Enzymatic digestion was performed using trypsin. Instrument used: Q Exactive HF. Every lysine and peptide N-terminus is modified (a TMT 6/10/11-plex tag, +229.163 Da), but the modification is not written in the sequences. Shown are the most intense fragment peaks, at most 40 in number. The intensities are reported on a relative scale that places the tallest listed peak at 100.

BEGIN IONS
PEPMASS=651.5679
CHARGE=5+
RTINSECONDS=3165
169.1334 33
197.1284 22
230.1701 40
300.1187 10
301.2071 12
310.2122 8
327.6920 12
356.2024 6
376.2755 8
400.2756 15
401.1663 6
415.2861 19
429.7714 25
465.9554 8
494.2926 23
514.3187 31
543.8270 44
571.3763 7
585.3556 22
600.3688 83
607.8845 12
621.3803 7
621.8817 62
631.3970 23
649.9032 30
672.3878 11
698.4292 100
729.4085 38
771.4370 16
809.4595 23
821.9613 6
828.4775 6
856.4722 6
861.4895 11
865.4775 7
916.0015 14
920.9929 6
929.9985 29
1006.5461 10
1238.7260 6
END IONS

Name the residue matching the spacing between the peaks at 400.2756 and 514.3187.
Gap of 114.0431 observed, consistent with residue mass 114.0429 for asparagine (N).

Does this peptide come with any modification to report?
None.

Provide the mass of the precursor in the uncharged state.
The calculation (m/z − 1.00728) × 5 returns 3252.803 Da.

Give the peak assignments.
  376.2755 y1 +K
  631.3970 y4 +PGT
  429.7714 y6 2+ +AR
  494.2926 y7 2+ +E
  543.8270 y8 2+ +V
  600.3688 y9 2+ +L
  649.9032 y10 2+ +V
  698.4292 y11 2+ +P
  465.9554 y11 3+
  1006.5461 y17 2+
  809.4595 y19 3+ +GK
  861.4895 y21 3+ +GV
  301.2071 b1 +A
  400.2756 b2 +V
  514.3187 b3 +N
  585.3556 b4 +A
  672.3878 b5 +S
  729.4085 b6 +G
  828.4775 b7 +V
  621.8817 b9 2+ +GK
  771.4370 b12 2+ +PSD
  821.9613 b13 2+ +T
  865.4775 b14 2+ +S
  929.9985 b15 2+ +E
  856.4722 b14-H2O 2+
  920.9929 b15-H2O 2+
  169.1334 int. PV-CO
  197.1284 int. PV
  300.1187 int. PSD
  310.2122 int. PVL
  401.1663 int. PSDT
  415.2861 int. GK
  571.3763 int. GVGK
  230.1701 tag ion

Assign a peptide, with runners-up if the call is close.
AVNASGVGKPSDTSEPVLVEARPGTK
How sure: confident, 99%
Competing matches: none

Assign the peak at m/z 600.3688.
Assignment for m/z 600.3688: y9 2+, i.e. the last 9 residues (LVEARPGTK), charge 2+.

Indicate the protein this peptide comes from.
Myomesin 2 (MYOM2, F7AS17), residues 889 to 914.

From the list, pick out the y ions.
y1, y4, y6, y7, y8, y9, y10, y11, y17, y19 and y21.